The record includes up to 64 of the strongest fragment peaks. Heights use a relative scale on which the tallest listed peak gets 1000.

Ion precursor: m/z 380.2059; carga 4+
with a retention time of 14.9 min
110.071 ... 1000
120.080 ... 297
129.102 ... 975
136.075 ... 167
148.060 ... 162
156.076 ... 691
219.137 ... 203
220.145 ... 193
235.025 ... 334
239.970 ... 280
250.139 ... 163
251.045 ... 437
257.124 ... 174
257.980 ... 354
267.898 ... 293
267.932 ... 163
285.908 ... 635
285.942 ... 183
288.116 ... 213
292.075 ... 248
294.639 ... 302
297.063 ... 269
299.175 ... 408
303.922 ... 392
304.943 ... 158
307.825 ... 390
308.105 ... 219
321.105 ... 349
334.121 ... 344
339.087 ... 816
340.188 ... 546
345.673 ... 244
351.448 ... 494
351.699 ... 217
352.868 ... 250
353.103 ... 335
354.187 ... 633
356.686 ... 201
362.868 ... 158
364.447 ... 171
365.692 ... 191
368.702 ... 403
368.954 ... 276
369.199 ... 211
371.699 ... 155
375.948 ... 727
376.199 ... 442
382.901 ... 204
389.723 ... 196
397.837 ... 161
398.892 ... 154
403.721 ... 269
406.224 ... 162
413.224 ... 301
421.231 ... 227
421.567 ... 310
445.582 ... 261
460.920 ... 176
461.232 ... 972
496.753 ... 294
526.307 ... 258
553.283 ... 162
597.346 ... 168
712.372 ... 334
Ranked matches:
* DRARAHVDALRTH (confidence 0.99)
Modified residues: none | Formula: C62H104N26O19 | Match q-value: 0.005 | Protein match: Apolipoprotein A-I (APOA1, P02647) | Location: 174-186 | Species: Homo sapiens | Observed mass: 1516.794 Da
Ion assignments:
110.071 ... 1000 [immonium H]
120.080 ... 297 [?]
129.102 ... 975 [?]
136.075 ... 167 [?]
148.060 ... 162 [?]
156.076 ... 691 [y1]
219.137 ... 203 [?]
220.145 ... 193 [?]
235.025 ... 334 [?]
239.970 ... 280 [?]
250.139 ... 163 [b4(2+)]
251.045 ... 437 [?]
257.124 ... 174 [y2]
257.980 ... 354 [?]
267.898 ... 293 [?]
267.932 ... 163 [?]
285.908 ... 635 [?]
285.942 ... 183 [?]
288.116 ... 213 [?]
292.075 ... 248 [?]
294.639 ... 302 [?]
297.063 ... 269 [?]
299.175 ... 408 [y5(2+)]
303.922 ... 392 [?]
304.943 ... 158 [?]
307.825 ... 390 [b8(3+)]
308.105 ... 219 [?]
321.105 ... 349 [?]
334.121 ... 344 [?]
339.087 ... 816 [?]
340.188 ... 546 [?]
345.673 ... 244 [b6-17(2+)]
351.448 ... 494 [y12(4+)]
351.699 ... 217 [y12(4+) 13C]
352.868 ... 250 [?]
353.103 ... 335 [?]
354.187 ... 633 [b6(2+)]
356.686 ... 201 [y6(2+)]
362.868 ... 158 [?]
364.447 ... 171 [?]
365.692 ... 191 [?]
368.702 ... 403 [?]
368.954 ... 276 [?]
369.199 ... 211 [b10(3+)]
371.699 ... 155 [?]
375.948 ... 727 [p-17(4+)]
376.199 ... 442 [p-17(4+) 13C]
382.901 ... 204 [?]
389.723 ... 196 [?]
397.837 ... 161 [?]
398.892 ... 154 [?]
403.721 ... 269 [b7(2+)]
406.224 ... 162 [y7(2+)]
413.224 ... 301 [y3]
421.231 ... 227 [b11(3+)]
421.567 ... 310 [b11(3+) 13C]
445.582 ... 261 [?]
460.920 ... 176 [?]
461.232 ... 972 [b8(2+)]
496.753 ... 294 [b9(2+)]
526.307 ... 258 [y4]
553.283 ... 162 [?]
597.346 ... 168 [y5]
712.372 ... 334 [y6]

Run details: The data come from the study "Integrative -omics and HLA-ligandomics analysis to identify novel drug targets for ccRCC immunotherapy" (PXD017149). The sample comes from Homo sapiens. Conditions of this sample: material: tumor tissue; clinical group: clear cell renal cell carcinoma; extract: HLA class II peptides (Tü39 and L243 immunoprecipitation). A protease was not used on the sample before the peptides were measured. Spectra from LTQ Orbitrap, fragmentation method HCD.